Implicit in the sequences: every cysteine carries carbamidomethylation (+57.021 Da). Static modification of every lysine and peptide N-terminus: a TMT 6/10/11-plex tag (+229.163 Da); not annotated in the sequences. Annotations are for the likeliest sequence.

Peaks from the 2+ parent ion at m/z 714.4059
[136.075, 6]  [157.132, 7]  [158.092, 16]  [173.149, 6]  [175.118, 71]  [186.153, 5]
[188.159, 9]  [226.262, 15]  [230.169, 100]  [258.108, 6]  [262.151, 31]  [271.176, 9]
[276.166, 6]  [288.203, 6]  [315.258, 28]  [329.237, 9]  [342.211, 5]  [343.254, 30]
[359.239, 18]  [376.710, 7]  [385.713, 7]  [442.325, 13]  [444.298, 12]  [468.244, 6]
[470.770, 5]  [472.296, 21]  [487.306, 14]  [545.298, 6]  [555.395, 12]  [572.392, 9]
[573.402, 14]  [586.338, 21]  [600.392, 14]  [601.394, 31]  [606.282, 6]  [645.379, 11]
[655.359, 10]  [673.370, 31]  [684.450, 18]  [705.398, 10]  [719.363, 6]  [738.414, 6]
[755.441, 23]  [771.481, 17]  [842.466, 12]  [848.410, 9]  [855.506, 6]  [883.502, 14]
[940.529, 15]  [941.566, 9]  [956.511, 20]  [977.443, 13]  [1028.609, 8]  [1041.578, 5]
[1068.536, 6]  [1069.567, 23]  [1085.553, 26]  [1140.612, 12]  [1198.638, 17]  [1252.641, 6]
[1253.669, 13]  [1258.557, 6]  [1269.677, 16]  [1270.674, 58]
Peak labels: y1+ (175.118); y2+ (288.203); y3+ (359.239); y5+ (545.298); y7+ (755.441); y8+ (842.466); y9+ (956.511); y10+ (1085.553); b1+ (343.254); b2+ (472.296); b3+ (586.338); b4+ (673.370); b6+ (883.502); b7+ (940.529); b8+ (1069.567); b9+ (1140.612); y1-NH3+ (158.092); y2-NH3+ (271.176); y3-NH3+ (342.211); y7-NH3+ (738.414); y10-NH3+ (1068.536); b4-H2O+ (655.359); a1+ (315.258); a2+ (444.298); a4+ (645.379); a6+ (855.506); a8+ (1041.578); prec-H2O++ (705.398); internal GEA (258.108); internal PLGEA (468.244); whole tag (230.169)
Peptide call: LENSPLGEALR (almost certain)
PTMs: only the fixed ones; Monoisotopic mass: 1426.7983 Da; Precursor mass error: -0.7 ppm; Bond coverage: 9 of 10; Taxon: Homo sapiens; Neutral mass: 1426.797 Da

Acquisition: The sample material stems from Homo sapiens. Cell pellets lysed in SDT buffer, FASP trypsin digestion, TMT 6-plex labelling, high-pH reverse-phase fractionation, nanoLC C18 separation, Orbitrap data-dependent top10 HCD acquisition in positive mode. Recorded for this sample: strain: SaOS-2; material: osteosarcoma cells; tmt mix: MST4 overexpression and empty vector control, three replicates each. Enzymatic digestion was performed using trypsin. Spectra were recorded on Orbitrap Fusion using HCD fragmentation.